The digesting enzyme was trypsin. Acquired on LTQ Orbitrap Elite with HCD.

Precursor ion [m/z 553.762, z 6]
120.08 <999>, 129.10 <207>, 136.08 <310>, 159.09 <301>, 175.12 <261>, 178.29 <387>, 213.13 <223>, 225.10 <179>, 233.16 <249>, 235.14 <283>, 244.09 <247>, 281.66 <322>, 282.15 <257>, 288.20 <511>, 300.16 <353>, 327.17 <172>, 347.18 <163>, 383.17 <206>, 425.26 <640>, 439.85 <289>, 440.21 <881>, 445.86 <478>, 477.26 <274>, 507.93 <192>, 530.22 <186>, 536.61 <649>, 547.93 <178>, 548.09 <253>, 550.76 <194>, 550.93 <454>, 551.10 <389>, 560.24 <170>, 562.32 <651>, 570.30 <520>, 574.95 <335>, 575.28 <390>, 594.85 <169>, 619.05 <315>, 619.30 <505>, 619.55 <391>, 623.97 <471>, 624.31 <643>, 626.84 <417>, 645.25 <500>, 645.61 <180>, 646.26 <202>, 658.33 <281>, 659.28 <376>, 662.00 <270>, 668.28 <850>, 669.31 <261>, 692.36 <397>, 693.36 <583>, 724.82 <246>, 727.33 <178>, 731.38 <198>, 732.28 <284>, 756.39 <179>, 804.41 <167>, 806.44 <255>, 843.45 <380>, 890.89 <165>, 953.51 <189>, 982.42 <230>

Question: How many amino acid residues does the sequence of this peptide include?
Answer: Number of residues: 26.

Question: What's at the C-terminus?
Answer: Arginine, R.

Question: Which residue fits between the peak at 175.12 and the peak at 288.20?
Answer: The two peaks differ by 113.08; this matches leucine or isoleucine (L/I), residue mass 113.08.

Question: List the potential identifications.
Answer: ERDEDSLHHTDLFDSHMLWFLMHHLR [confident, 99%]

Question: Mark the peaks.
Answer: 120.08 (imm F); 159.09 (imm W); 175.12 (y1); 213.13 (y3^2); 225.10 (internal-SH); 281.66 (y4^2); 288.20 (y2); 347.18 (y5^2); 383.17 (b3-H2O); 425.26 (y3); 445.86 (b11^3); 477.26 (y7^2); 530.22 (b4); 536.61 (y12^3); 550.76 (precursor-H2O^6); 550.93 (precursor-NH3^6); 551.10 (precursor-NH3^6 13C); 560.24 (b9^2); 562.32 (y4); 570.30 (y8^2); 574.95 (y13^3); 575.28 (y13^3 13C); 623.97 (y14^3); 624.31 (y14^3 13C); 626.84 (y9^2); 645.25 (b5); 645.61 (b16^3); 659.28 (b11-H2O^2); 668.28 (b11^2); 692.36 (y10^2); 693.36 (y5); 724.82 (b12^2); 732.28 (b6); 804.41 (y12^2); 806.44 (y6); 953.51 (y7); 982.42 (b8)

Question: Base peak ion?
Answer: The annotation at m/z 120.08 is imm F, which stands for the immonium ion of phenylalanine.